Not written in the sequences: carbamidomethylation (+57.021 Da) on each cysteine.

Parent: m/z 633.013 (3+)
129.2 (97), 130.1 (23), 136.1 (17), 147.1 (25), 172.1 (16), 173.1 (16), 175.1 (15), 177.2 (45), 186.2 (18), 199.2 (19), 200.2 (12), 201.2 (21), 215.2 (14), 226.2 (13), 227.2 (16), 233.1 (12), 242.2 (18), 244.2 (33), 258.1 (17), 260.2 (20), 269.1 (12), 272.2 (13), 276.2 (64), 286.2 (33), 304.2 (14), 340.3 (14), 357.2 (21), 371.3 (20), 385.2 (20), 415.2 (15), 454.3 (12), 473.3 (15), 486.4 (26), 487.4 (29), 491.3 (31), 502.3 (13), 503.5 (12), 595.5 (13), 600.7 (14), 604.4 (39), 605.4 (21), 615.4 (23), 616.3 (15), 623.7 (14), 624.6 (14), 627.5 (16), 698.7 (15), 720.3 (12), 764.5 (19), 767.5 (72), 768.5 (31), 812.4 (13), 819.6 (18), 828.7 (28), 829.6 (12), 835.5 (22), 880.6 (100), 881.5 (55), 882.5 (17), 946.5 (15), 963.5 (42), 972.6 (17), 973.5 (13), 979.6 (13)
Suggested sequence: LKELQEAINDKEPEIK
Est. probability: 0.99
Mods: none
Molecular formula: C83H141N21O29
Backbone bonds with an ion: 7 of 15
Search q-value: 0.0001
Source protein: Dystonin-like (A0A913WYD5)
Order not fixed by the main ion series: L1-K2, E3-A7, N9-K11, P13-E14
Ions assigned:
m/z 129.2: y1-H2O
m/z 147.1: y1
m/z 242.2: b2
m/z 260.2: y2
m/z 454.3: b8-H2O^2
m/z 486.4: y4
m/z 615.4: y5
m/z 812.4: b7
m/z 819.6: b14^2 or y14-H2O^2
m/z 828.7: y14^2
m/z 972.6: y8
m/z 973.5: y8 M+1

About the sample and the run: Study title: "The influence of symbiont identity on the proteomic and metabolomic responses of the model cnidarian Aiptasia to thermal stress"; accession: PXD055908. Sample source (organism): Exaiptasia diaphana. Experimental condition: material: host tissue fraction (symbionts removed). The digest was prepared with trypsin. Acquisition: HCD on Orbitrap Fusion Lumos. MS2 resolution: low (0.5 m/z tolerance).